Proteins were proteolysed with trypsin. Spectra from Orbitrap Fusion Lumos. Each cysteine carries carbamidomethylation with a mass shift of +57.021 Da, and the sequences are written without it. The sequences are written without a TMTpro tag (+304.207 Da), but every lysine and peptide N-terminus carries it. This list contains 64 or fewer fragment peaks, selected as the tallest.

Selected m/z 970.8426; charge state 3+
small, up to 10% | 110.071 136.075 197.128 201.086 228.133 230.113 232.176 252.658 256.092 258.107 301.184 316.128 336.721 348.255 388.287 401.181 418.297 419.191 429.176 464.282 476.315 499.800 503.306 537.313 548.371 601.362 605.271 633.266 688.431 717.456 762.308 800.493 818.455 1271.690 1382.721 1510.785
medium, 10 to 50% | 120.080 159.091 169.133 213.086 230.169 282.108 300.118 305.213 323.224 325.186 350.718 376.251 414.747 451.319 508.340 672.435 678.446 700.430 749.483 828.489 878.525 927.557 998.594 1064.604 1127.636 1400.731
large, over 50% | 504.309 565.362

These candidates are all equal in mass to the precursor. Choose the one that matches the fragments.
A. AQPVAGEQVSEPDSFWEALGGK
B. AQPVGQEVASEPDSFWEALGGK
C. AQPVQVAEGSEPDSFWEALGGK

C: AQPVQVAEGSEPDSFWEALGGK.

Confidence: very strong
Ion assignments: F immonium (120.08), W immonium (159.09), internal PV-CO (169.13), internal PV (197.13), internal AE (201.09), internal PD (213.09), internal VQ (228.13), internal AEG (258.11), internal PDS-H2O (282.11), internal PDS (300.12), whole tag (305.21), internal WE (316.13), internal QPV (325.19), a1 (348.26), b1 (376.25), y1 (451.32), a2 (476.32), b2 (504.31), y2 (508.34), y3 (565.36), b3 (601.36), internal PDSFW (633.27), a4 (672.44), y4 (678.45), b4 (700.43), y5 (749.48), internal PDSFWE (762.31), a5 (800.49), b5 (828.49), y6 (878.53), b6 (927.56), b7 (998.59), y7 (1064.60), b8 (1127.64), b10 (1271.69), b11-H2O (1382.72), b11 (1400.73), y11 (1510.79)